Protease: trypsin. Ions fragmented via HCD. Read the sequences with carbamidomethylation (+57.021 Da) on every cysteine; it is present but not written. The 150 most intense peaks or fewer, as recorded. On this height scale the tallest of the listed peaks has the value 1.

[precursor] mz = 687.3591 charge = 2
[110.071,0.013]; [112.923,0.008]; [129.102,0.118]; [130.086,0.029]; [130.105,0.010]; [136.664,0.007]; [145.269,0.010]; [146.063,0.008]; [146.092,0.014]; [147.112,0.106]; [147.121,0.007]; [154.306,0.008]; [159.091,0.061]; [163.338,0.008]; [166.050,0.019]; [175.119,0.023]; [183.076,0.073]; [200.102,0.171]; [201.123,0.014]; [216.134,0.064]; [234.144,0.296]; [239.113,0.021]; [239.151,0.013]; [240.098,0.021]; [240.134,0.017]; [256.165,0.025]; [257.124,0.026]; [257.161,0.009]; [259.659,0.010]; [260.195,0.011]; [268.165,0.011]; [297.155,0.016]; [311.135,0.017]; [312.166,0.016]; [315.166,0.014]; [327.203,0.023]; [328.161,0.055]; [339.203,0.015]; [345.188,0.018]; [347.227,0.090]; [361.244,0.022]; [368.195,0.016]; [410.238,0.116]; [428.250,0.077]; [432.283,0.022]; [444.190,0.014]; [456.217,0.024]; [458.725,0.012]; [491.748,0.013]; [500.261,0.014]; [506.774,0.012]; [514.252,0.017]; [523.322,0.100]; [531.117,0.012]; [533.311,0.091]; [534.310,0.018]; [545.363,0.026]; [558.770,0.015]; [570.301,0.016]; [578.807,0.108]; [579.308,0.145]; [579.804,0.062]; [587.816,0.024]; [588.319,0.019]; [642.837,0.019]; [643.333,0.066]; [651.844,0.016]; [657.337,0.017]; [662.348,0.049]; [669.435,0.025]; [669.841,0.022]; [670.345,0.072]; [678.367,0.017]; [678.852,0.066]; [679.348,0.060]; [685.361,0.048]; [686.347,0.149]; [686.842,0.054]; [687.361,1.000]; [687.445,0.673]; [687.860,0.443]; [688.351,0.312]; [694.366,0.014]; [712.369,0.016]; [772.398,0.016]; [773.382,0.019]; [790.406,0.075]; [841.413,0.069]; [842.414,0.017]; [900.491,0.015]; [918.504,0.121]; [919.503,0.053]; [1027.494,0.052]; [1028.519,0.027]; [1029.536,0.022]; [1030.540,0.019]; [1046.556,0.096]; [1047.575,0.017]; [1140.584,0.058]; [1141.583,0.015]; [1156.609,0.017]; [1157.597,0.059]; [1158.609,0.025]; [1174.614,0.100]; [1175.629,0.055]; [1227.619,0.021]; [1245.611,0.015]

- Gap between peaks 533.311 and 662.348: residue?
  Gap: 129.037 | Match: glutamate (E) | Residue mass: 129.043

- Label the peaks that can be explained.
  [(129.10, "y1-H2O"), (130.09, "y1-NH3"), (130.11, "y1-H2O isotope"), (147.11, "y1"), (159.09, "immonium W"), (183.08, "b2-NH3"), (200.10, "b2"), (201.12, "LS internal"), (216.13, "y2-H2O"), (234.14, "y2"), (257.12, "QQ internal"), (257.16, "QK internal"), (311.14, "b3-NH3"), (328.16, "b3"), (347.23, "y3"), (456.22, "b4"), (514.25, "b8²⁺"), (533.31, "y4"), (534.31, "y4 isotope"), (578.81, "y9-H2O²⁺"), (579.31, "y9-NH3²⁺"), (587.82, "y9²⁺"), (588.32, "y9²⁺ isotope"), (642.84, "y10-H2O²⁺"), (643.33, "y10-NH3²⁺"), (651.84, "y10²⁺"), (662.35, "y5"), (678.37, "precursor-H2O²⁺"), (678.85, "precursor-NH3²⁺"), (679.35, "precursor-NH3²⁺ isotope"), (687.36, "precursor²⁺"), (687.86, "precursor²⁺ isotope"), (694.37, "b6-H2O"), (712.37, "b6"), (772.40, "y6-H2O"), (773.38, "y6-NH3"), (790.41, "y6"), (841.41, "b7"), (842.41, "b7 isotope"), (900.49, "y7-H2O"), (918.50, "y7"), (919.50, "y7 isotope"), (1027.49, "b8"), (1029.54, "y8-NH3"), (1030.54, "y8-NH3 isotope"), (1046.56, "y8"), (1140.58, "b9"), (1141.58, "b9 isotope"), (1156.61, "y9-H2O"), (1157.60, "y9-NH3"), (1158.61, "y9-NH3 isotope"), (1174.61, "y9"), (1227.62, "b10")]

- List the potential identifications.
  AQQQKQEWLSK [0.99]

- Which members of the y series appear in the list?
  y1, y2, y3, y4, y5, y6, y7, y8, y9 and y10.

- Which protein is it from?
  Thioredoxin domain-containing protein 9 (TXNDC9, O14530), residues 58 to 68.